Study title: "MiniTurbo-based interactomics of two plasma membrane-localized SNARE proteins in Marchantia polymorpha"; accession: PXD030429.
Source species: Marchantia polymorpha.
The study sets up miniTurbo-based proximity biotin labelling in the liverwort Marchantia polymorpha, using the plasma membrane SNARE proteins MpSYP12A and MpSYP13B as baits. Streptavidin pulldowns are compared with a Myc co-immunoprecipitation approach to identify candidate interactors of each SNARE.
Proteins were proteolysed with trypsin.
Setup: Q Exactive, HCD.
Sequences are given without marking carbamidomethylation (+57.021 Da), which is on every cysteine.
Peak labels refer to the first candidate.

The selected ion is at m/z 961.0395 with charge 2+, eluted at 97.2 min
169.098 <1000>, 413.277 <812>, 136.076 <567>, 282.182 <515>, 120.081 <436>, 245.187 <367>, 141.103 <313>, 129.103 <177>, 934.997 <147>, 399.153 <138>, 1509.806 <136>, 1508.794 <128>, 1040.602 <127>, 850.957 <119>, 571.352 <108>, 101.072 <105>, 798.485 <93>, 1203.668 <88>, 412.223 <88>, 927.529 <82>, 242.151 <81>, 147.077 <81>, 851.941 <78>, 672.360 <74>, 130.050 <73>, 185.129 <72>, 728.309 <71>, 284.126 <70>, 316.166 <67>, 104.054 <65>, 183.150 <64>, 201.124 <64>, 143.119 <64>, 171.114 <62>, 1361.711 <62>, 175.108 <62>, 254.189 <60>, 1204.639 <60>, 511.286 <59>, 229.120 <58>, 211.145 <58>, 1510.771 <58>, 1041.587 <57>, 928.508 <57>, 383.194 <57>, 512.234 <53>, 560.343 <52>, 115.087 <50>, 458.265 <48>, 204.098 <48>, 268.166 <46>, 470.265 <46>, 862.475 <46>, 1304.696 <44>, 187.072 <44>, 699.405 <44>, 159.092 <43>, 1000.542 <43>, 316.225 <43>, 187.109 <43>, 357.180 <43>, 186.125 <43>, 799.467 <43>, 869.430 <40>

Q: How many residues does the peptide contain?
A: 17 amino acid residues.

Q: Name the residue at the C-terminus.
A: Leucine or isoleucine, L/I.

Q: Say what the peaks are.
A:
245.187: y2 +LL
316.225: y3 +A
413.277: y4 +P
560.343: y5 +F
458.265: b4
571.352: b5 +I
699.405: b6 +Q
798.485: b7 +V
927.529: b8 +E
1040.602: b9 +I
1203.668: b10 +Y
1304.696: b11 +T
1361.711: b12 +G
1508.794: b13 +F
1204.639: y11-H2O
672.360: b12-H2O²⁺
141.103: internal PA-CO
169.098: internal PA
185.129: internal AL
201.124: internal DL-CO
229.120: internal DL
242.151: internal IQ
282.182: internal PAL
316.166: internal FPA
357.180: internal QVE
470.265: internal DLIQ
101.072: immonium Q
120.081: immonium F
136.076: immonium Y
1509.806: b13 iso1

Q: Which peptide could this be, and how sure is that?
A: KTDLIQVEIYTGFPALL [0.99]

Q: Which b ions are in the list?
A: b4, b5, b6, b7, b8, b9, b10, b11, b12 and b13.